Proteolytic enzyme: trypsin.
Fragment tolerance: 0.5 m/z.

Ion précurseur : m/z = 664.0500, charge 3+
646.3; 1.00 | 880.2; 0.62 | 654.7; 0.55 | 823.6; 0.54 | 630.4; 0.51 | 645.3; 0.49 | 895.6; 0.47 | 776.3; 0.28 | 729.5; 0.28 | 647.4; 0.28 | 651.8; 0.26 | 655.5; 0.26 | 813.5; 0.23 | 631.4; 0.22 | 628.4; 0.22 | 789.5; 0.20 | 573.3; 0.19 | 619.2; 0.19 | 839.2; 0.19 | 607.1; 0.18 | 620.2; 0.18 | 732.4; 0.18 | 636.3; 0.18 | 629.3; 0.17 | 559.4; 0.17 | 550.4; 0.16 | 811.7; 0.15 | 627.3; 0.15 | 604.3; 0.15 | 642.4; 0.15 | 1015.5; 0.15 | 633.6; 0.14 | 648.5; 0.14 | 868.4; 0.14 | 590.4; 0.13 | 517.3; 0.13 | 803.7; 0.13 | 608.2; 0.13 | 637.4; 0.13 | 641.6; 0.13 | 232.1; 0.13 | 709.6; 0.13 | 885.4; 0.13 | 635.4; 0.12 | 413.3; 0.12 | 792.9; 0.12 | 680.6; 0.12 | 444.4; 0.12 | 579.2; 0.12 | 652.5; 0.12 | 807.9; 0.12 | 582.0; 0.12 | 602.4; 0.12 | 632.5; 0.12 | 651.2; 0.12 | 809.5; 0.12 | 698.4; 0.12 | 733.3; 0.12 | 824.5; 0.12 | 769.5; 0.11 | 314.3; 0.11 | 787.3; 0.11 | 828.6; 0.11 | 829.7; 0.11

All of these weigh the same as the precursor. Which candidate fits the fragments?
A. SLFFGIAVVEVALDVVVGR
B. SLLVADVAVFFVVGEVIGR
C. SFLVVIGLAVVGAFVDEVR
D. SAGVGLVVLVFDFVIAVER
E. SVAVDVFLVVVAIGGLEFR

B
A count of matched b and y ions gives 4 for A, 15 for B, 1 for C, 3 for D and 1 for E.

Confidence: very strong
Fragment ions: 232.1 [y2], 444.4 [y4], 573.3 [y5], 630.4 [y6], 729.5 [y7], 828.6 [y8], 789.5 [y15^2], 839.2 [y16^2], 895.6 [y17^2], 314.3 [b3], 413.3 [b4], 698.4 [b7], 769.5 [b8], 1015.5 [b10], 582.0 [b11^2], 709.6 [b14^2], 823.6 [b16^2], 880.2 [b17^2]